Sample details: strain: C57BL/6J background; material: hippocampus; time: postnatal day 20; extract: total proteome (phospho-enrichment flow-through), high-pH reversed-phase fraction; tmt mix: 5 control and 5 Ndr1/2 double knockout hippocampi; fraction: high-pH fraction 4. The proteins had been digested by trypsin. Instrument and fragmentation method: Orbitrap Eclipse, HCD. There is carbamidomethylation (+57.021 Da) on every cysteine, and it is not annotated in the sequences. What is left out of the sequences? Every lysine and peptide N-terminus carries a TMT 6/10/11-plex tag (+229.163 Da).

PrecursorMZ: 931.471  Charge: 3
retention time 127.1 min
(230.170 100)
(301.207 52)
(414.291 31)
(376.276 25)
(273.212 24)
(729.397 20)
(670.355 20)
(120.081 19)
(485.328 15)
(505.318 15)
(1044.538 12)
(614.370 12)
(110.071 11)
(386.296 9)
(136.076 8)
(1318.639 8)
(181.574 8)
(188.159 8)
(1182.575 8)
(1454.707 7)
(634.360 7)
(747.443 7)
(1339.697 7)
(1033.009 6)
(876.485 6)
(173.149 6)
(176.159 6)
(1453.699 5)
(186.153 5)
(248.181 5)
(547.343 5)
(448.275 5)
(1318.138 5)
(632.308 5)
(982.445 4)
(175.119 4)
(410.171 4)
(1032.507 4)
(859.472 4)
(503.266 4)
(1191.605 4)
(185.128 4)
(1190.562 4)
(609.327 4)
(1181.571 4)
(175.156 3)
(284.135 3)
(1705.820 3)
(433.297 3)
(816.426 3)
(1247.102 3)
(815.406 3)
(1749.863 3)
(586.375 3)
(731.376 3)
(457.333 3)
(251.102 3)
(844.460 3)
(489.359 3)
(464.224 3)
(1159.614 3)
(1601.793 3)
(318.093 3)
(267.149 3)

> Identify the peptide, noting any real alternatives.
#1 ALAEDSDIFFDYSGRELEEK (very high, 99%)

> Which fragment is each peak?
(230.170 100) tag ion
(301.207 52) b1
(414.291 31) b2
(376.276 25) y1
(273.212 24) a1
(729.397 20) b5
(670.355 20) y9^2
(120.081 19) F immonium
(485.328 15) b3
(505.318 15) y2
(1044.538 12) b8
(614.370 12) b4
(110.071 11) n/a
(386.296 9) a2
(136.076 8) Y immonium
(1318.639 8) n/a
(181.574 8) n/a
(188.159 8) n/a
(1182.575 8) n/a
(1454.707 7) b11 13C
(634.360 7) y3
(747.443 7) y4
(1339.697 7) y9
(1033.009 6) y15^2 13C
(876.485 6) y5
(173.149 6) n/a
(176.159 6) n/a
(1453.699 5) b11
(186.153 5) n/a
(248.181 5) n/a
(547.343 5) n/a
(448.275 5) n/a
(1318.138 5) n/a
(632.308 5) n/a
(982.445 4) n/a
(175.119 4) n/a
(410.171 4) FFD internal
(1032.507 4) y15^2
(859.472 4) n/a
(503.266 4) n/a
(1191.605 4) b9
(185.128 4) LA internal
(1190.562 4) n/a
(609.327 4) n/a
(1181.571 4) n/a
(175.156 3) n/a
(284.135 3) n/a
(1705.820 3) n/a
(433.297 3) n/a
(816.426 3) b6
(1247.102 3) n/a
(815.406 3) n/a
(1749.863 3) n/a
(586.375 3) a4
(731.376 3) n/a
(457.333 3) a3
(251.102 3) YS internal
(844.460 3) n/a
(489.359 3) n/a
(464.224 3) YSGR internal
(1159.614 3) y8-17
(1601.793 3) y11
(318.093 3) DSD internal
(267.149 3) n/a

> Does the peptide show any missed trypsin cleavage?
Missed sites: 1, after R15.

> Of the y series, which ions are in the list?
y1, y2, y3, y4, y5, y9, y11 and y15.

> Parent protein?
Cytoplasmic dynein 1 intermediate chain 1 (Dync1i1, O88485), residues 227 to 246.